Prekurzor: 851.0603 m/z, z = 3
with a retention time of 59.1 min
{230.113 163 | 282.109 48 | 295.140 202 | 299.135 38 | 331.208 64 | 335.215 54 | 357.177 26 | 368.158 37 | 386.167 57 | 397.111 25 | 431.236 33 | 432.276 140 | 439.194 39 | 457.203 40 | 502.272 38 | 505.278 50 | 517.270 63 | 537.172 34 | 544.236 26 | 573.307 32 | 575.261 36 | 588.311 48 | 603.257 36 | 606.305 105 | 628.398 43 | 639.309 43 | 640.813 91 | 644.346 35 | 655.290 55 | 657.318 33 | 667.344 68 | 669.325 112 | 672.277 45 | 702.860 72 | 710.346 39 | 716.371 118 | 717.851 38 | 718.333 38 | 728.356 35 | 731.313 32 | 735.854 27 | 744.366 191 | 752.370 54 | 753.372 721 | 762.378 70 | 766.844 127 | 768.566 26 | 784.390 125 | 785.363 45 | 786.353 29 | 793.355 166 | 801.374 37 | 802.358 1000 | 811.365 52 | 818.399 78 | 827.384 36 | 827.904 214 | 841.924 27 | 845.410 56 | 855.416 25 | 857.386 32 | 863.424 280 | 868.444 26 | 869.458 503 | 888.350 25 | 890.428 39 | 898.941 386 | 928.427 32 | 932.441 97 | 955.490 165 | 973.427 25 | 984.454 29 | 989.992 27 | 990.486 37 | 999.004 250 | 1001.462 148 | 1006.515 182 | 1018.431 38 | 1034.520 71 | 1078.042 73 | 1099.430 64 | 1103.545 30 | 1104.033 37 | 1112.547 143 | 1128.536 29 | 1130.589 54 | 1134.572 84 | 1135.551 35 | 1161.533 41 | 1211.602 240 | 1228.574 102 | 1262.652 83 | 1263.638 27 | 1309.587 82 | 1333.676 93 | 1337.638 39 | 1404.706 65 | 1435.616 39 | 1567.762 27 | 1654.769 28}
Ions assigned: 431.236 y3 +SYR(+6) | 502.272 y4 +A | 573.307 y5 +A | 644.346 y6 +A | 869.458 y8 +PQ | 1006.515 y9 +H | 1134.572 y10 +Q | 1262.652 y11 +Q | 1333.676 y12 +A | 667.344 y12^2 | 1404.706 y13 +A | 702.860 y13^2 | 1567.762 y14 +Y | 784.390 y14^2 | 827.904 y15^2 +S | 863.424 y16^2 +A | 898.941 y17^2 +A | 955.490 y18^2 +L | 999.004 y19^2 +S | 1034.520 y20^2 +A | 1078.042 y21^2 +S | 1161.533 y22^2 +S(ph) | 230.113 b2 +TQ | 397.111 b3 +S(ph) | 890.428 y17-NH3^2 | 989.992 y19-H2O^2 | 990.486 y19-NH3^2 | 1112.547 y22-H3PO4^2 | 299.135 b3-H3PO4 | 386.167 b4-H3PO4 | 457.203 b5-H3PO4 | 537.172 b5-H2O | 544.236 b6-H3PO4 | 657.318 b7-H3PO4 | 728.356 b8-H3PO4 | 818.399 precursor-H3PO4^3
Match: TQS(ph)SASLAASYAAQQHPQAAASYR(+6)
Confidence: firm, 98%
Also possible: n/a
Mass error: -0.2 ppm | Share of listed intensity explained: 40% | Cleavages seen: 19 of 23 | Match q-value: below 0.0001 | Protein: RNA-binding protein 14 (RBM14, Q96PK6) | Position in protein: 518-541 | Species: Homo sapiens | Order taken from the database: T1-Q2, P17-Q18, S22-R24

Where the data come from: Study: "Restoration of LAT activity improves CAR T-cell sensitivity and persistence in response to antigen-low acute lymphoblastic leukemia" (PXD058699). Source organism: Homo sapiens. Experimental condition: strain: Jurkat (CD22BBz CAR clone) co-incubated with NALM6; material: cells; time: 15 min co-incubation; extract: phosphopeptides (TiO2 and Fe-NTA enrichment); fraction: high pH fraction 5. Cleavage enzyme: trypsin. Setup: Q Exactive HF-X, HCD.